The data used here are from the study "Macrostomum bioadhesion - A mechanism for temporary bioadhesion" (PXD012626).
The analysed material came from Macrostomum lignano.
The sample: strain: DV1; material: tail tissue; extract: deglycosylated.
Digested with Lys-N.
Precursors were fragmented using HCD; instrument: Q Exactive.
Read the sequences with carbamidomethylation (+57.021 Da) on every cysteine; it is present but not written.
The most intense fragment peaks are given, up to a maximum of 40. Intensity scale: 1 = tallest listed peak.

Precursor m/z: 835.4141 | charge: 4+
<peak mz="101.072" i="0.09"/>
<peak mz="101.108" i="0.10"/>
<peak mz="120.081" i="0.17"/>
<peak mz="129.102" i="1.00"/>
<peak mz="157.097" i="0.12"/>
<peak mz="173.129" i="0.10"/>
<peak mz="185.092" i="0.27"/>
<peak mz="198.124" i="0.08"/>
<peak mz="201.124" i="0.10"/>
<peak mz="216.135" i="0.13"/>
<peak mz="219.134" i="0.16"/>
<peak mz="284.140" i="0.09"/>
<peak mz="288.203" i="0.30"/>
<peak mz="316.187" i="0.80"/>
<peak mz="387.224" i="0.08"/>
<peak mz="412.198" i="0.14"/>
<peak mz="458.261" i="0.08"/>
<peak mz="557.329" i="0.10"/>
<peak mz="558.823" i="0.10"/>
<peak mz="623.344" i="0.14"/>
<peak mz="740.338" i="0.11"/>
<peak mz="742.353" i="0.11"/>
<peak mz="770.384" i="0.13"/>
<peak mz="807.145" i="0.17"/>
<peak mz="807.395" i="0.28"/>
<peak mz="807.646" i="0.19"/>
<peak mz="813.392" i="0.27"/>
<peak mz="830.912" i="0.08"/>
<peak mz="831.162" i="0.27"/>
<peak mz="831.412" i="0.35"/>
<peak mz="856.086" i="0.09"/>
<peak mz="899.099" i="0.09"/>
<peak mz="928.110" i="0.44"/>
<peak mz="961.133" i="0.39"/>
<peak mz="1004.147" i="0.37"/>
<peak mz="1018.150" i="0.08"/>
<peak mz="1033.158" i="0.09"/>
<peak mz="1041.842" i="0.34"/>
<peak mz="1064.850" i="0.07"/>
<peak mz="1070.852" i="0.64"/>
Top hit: KSLEVSEQEAAQREESYEETIRELTDRL (prob. 0.90)
PTMs: none
Chemical formula: C139H228N40O55
Backbone bonds with an ion: 12 of 27
Neutral mass: 3337.627 Da
Matched peaks: 101.072 imm. Q, 101.108 a1, 173.129 int. SL-28, 198.124 b2-18, 201.124 int. SL, 216.135 b2, 288.203 y2, 458.261 b4, 557.329 b5, 558.823 y9^2, 623.344 y10^2, 770.384 y19^3, 813.392 y20^3, 830.912 precursor-18^4, 831.162 precursor-17^4, 831.412 precursor-17^4 iso1, 856.086 y21^3, 899.099 y22^3, 928.110 y23^3, 961.133 y24^3, 1004.147 y25^3, 1041.842 y26^3, 1070.852 y27^3